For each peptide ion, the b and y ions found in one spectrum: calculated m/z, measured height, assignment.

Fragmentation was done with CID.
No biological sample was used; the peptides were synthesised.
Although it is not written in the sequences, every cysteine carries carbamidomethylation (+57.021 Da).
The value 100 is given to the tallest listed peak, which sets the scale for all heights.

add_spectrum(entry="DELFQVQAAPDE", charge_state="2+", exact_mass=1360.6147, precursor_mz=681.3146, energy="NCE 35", mz=np.array([245.077, 263.087, 358.161, 360.140, 431.177, 502.214, 505.229, 630.273, 633.288, 729.341, 732.356, 857.400, 860.415, 931.452, 1002.489, 1004.468, 1099.542, 1117.552, 1214.569]), intensity=np.array([15, 6, 19, 73, 40, 21, 27, 100, 33, 42, 87, 33, 27, 38, 92, 17, 23, 8, 50]), label=["b2+", "y2+", "b3+", "y3+", "y4+", "y5+", "b4+", "y6+", "b5+", "y7+", "b6+", "y8+", "b7+", "b8+", "b9+", "y9+", "b10+", "y10+", "b11+"])

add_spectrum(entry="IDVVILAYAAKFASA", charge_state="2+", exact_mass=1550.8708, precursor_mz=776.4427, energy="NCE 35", mz=np.array([395.193, 427.255, 523.287, 540.339, 579.350, 594.325, 612.853, 652.884, 653.423, 662.387, 665.362, 688.403, 719.901, 724.460, 731.919, 828.425, 887.524, 899.462, 958.561, 1012.546, 1029.598, 1157.693, 1304.761, 1375.798]), intensity=np.array([6, 2, 8, 2, 6, 7, 2, 12, 15, 3, 8, 18, 14, 11, 100, 7, 5, 5, 7, 3, 12, 15, 6, 15]), label=["y4+", "b4+", "y5+", "b5+", "b11++", "y6+", "y12++", "b12++", "b6+", "y13++", "y7+", "b13++", "y14++", "b7+", "b14++", "y8+", "b8+", "y9+", "b9+", "y10+", "b10+", "b11+", "b12+", "b13+"])

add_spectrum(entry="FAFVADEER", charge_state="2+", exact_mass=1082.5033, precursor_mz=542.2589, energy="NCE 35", mz=np.array([175.119, 219.113, 304.162, 366.181, 433.204, 465.250, 548.231, 619.268, 651.314, 718.337, 780.356, 865.405, 909.399, 936.442]), intensity=np.array([1, 25, 7, 29, 43, 25, 18, 100, 3, 49, 2, 68, 2, 3]), label=["y1+", "b2+", "y2+", "b3+", "y3+", "b4+", "y4+", "y5+", "b6+", "y6+", "b7+", "y7+", "b8+", "y8+"])

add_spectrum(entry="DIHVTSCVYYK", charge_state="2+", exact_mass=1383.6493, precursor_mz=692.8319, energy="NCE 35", mz=np.array([310.176, 366.177, 465.246, 473.239, 566.293, 572.308, 578.776, 635.318, 653.325, 732.339, 813.356, 819.371, 912.424, 920.418, 1019.487, 1075.488, 1156.546, 1238.551]), intensity=np.array([3, 32, 17, 7, 8, 2, 100, 34, 3, 4, 2, 16, 5, 68, 43, 7, 3, 5]), label=["y2+", "b3+", "b4+", "y3+", "b5+", "y4+", "y9++", "y10++", "b6+", "y5+", "b7+", "y6+", "b8+", "y7+", "y8+", "b9+", "y9+", "b10+"])

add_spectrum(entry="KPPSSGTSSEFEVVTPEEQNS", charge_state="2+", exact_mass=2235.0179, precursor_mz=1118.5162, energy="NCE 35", mz=np.array([477.194, 553.262, 655.341, 667.317, 703.289, 742.373, 804.337, 829.405, 880.423, 903.405, 958.448, 1002.474, 1008.973, 1065.995, 1105.516, 1131.516, 1234.559, 1278.585, 1333.627, 1432.695, 1494.659, 1533.743, 1759.839, 1888.881]), intensity=np.array([2, 2, 1, 1, 83, 3, 95, 2, 2, 20, 9, 15, 6, 14, 3, 1, 18, 3, 29, 100, 1, 81, 4, 2]), label=["y4+", "b11++", "b7+", "b13++", "y6+", "b8+", "y7+", "b9+", "b17++", "y8+", "b10+", "y9+", "b19++", "b20++", "b11+", "y10+", "b12+", "y11+", "b13+", "b14+", "y13+", "b15+", "b17+", "b18+"])

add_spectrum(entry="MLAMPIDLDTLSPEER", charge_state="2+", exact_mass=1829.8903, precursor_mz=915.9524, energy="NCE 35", mz=np.array([316.169, 447.209, 473.727, 530.257, 544.262, 587.783, 617.289, 644.325, 657.346, 692.851, 730.373, 758.372, 772.373, 793.890, 831.421, 850.432, 885.457, 946.448, 1000.484, 1059.532, 1101.532, 1174.559, 1214.616, 1287.643, 1301.648, 1384.695, 1515.736, 1586.773]), intensity=np.array([17, 10, 3, 38, 3, 3, 45, 3, 10, 31, 10, 24, 31, 10, 41, 7, 38, 21, 10, 21, 7, 14, 17, 7, 17, 100, 3, 3]), label=["b3+", "b4+", "y8++", "y4+", "b5+", "y10++", "y5+", "y11++", "b6+", "y12++", "y6+", "y13++", "b7+", "y14++", "y7+", "y15++", "b8+", "y8+", "b9+", "y9+", "b10+", "y10+", "b11+", "y11+", "b12+", "y12+", "y13+", "y14+"])

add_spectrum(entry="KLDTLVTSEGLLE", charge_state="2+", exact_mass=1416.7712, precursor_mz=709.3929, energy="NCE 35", mz=np.array([261.145, 357.213, 429.750, 431.250, 458.261, 522.782, 560.293, 571.345, 579.324, 635.866, 647.325, 670.413, 748.372, 771.461, 847.441, 858.493, 960.525, 987.536, 1044.557, 1061.573, 1157.641, 1176.599, 1270.725]), intensity=np.array([24, 3, 2, 5, 3, 3, 8, 26, 23, 54, 22, 100, 68, 32, 20, 11, 3, 17, 10, 3, 90, 2, 14]), label=["y2+", "b3+", "b8++", "y4+", "b4+", "b10++", "y5+", "b5+", "b11++", "b12++", "y6+", "b6+", "y7+", "b7+", "y8+", "b8+", "y9+", "b9+", "b10+", "y10+", "b11+", "y11+", "b12+"])

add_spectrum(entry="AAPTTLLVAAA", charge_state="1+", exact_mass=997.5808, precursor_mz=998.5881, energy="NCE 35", mz=np.array([555.314, 668.398, 767.466, 838.503, 856.514, 909.540]), intensity=np.array([2, 9, 42, 64, 5, 100]), label=["b6+", "b7+", "b8+", "b9+", "y9+", "b10+"])